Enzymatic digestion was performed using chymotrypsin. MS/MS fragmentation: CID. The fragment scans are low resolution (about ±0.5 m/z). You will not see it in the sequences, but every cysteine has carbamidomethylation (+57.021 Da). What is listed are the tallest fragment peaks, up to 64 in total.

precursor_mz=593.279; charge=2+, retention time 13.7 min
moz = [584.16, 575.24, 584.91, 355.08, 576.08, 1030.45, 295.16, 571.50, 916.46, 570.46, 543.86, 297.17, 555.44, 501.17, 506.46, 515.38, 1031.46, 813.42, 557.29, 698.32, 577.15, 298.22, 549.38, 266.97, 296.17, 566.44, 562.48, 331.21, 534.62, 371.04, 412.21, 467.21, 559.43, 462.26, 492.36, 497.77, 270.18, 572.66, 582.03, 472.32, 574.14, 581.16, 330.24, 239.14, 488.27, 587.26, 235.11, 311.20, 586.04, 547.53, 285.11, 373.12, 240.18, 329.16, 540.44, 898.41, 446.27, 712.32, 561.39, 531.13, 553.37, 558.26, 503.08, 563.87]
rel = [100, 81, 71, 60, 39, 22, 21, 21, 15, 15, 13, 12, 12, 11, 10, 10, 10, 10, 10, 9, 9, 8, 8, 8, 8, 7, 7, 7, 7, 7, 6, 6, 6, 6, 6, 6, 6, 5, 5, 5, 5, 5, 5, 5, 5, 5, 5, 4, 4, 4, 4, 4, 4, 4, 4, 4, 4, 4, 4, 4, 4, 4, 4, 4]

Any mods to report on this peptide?
None to report.

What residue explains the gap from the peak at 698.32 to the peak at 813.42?
Peak-to-peak difference 115.10; matches aspartate (D), residue mass 115.03.

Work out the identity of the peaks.
270.18 [y2+], 355.08 [b4-H2O+], 373.12 [b4+], 488.27 [b5+], 506.46 [y9-H2O++], 515.38 [y9++], 543.86 [y10++], 570.46 [y5+], 584.16 [p-H2O++], 698.32 [y6+], 712.32 [b7-H2O+], 813.42 [y7+], 898.41 [b9-H2O+], 916.46 [b9+], 1030.45 [b10+], 1031.46 [b10+ M+1]

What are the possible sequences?
VGTDDKNSVNH 0.99

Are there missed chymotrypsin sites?
It has none.